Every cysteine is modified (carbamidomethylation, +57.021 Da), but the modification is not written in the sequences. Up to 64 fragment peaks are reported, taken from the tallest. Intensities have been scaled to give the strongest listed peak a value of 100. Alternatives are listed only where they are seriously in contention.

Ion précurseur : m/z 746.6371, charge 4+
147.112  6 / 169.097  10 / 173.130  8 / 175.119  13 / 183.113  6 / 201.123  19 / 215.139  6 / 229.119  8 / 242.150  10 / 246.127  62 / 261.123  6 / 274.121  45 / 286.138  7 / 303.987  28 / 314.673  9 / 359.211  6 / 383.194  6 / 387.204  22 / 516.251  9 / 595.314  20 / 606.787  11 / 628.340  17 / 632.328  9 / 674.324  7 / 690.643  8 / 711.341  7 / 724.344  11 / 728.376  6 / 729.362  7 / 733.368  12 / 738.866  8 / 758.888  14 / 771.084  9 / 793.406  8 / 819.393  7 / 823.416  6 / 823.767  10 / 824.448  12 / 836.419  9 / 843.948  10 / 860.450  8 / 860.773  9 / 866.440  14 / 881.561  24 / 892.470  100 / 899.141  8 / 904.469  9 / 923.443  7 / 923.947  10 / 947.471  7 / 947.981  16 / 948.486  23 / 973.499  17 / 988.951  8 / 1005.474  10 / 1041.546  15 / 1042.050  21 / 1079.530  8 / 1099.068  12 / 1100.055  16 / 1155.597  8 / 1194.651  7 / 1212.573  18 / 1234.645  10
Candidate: CLIEGTIDGLQPGLHGLHVHQFGDLTR
Assignment confidence: 90%
Modifications: only the fixed ones
Theoretical neutral mass: 2982.5134 Da
Precursor error: +2.0 ppm
Cleavages seen: 12 of 26
Protein: Copper chaperone for superoxide dismutase (CCS, E1BE86)
Organism: Bos taurus
Residues whose order the peaks leave open: C1-L2, G5-T6, G9-Q11, G13-L14, H15-V19, Q21-T26
Peak annotations: 175.119 -> y1, 201.123 -> internal ID-CO, 215.139 -> internal TI, 229.119 -> internal ID, 242.150 -> internal LQ, 246.127 -> a2, 274.121 -> b2, 286.138 -> internal IDG, 359.211 -> a3, 387.204 -> b3, 516.251 -> b4, 595.314 -> y16+++, 674.324 -> b6, 758.888 -> y13++, 819.393 -> y7-NH3, 823.416 -> y23+++, 836.419 -> y7, 843.948 -> y15++, 866.440 -> y24+++, 892.470 -> y16++, 947.471 -> b18-H2O++, 947.981 -> b18-NH3++, 948.486 -> b18-NH3++ isotope, 973.499 -> y8, 1041.546 -> y19++, 1042.050 -> y19++ isotope, 1099.068 -> y20++, 1155.597 -> y21++, 1234.645 -> y23++

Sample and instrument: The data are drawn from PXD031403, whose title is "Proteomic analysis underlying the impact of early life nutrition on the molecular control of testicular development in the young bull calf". The sample derives from Bos taurus. Recorded for this sample: material: testes parenchyma. Peptides were produced with trypsin as the protease. Instrument = Q Exactive; fragmentation = HCD.